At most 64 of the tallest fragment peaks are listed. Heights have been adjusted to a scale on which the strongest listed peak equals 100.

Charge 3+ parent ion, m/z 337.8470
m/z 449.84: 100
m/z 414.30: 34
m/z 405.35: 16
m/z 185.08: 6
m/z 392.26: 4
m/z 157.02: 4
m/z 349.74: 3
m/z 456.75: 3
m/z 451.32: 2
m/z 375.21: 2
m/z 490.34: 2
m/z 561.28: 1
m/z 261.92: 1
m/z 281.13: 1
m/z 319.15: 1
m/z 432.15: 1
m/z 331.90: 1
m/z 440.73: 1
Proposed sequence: IAEHADLSR
Posterior probability: 0.99
PTMs: none
Elemental formula: C42H70N14O15
Intensity explained: 88%
Bonds covered: 4 of 8
Protein: DNA-binding protein HU (BAE27_06535, A0A1E7YVE8)
Location: 10-18
Observed mass: 1010.519 Da
Residues the ladder does not order: A5-R9
Labelled peaks:
561.28 y5
349.74 y6++
414.30 y7++
449.84 y8++
185.08 b2
451.32 b4
405.35 y7-H2O++

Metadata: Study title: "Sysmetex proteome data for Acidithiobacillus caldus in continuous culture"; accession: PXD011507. This one is from Acidithiobacillus caldus. Sample conditions: strain: DSM 8584; genome: GCF_000175575.2; setting: axenic continuous culture, 38 °C; medium: Mackintosh basal salt medium with 5 mM potassium tetrathionate, pH 2.0. The peptides result from digestion with trypsin. Data were collected with CID fragmentation on LTQ Orbitrap Elite. Fragments were measured at unit resolution, so match them within 0.5 m/z.